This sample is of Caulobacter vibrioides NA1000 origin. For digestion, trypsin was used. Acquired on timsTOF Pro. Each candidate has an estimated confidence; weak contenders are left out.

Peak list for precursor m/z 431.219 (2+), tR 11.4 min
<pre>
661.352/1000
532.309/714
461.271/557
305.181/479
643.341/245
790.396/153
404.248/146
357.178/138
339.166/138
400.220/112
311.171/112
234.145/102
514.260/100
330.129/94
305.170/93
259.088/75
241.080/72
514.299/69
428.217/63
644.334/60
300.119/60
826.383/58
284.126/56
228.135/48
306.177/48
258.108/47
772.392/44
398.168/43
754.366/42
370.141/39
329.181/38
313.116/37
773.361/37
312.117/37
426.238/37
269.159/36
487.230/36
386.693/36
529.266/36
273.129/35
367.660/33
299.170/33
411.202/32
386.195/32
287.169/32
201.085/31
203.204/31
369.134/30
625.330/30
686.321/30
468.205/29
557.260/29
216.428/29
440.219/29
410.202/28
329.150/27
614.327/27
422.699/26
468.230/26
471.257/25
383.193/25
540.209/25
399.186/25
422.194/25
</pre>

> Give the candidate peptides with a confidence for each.
AEEAGVASK
Est. probability: 0.99

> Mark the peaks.
b2 = 201.085, internal AGV = 228.135, y2 = 234.145, internal EAG = 258.108, y3-H2O = 287.169, internal AGVA = 299.170, y3 = 305.181, b3-H2O = 312.117, b3 = 330.129, internal EAGV = 357.178, y8-H2O^2+ = 386.693, y4 = 404.248, precursor-NH3^2+ = 422.699, y5 = 461.271, y6-H2O = 514.299, y6 = 532.309, b6 = 557.260, y7-H2O = 643.341, y7-NH3 = 644.334, y7 = 661.352, y8-H2O = 772.392, y8-NH3 = 773.361, y8 = 790.396

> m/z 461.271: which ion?
m/z 461.271 is y5: the last 5 residues (GVASK), charge 1+.

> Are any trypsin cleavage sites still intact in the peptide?
Missed cleavages: none.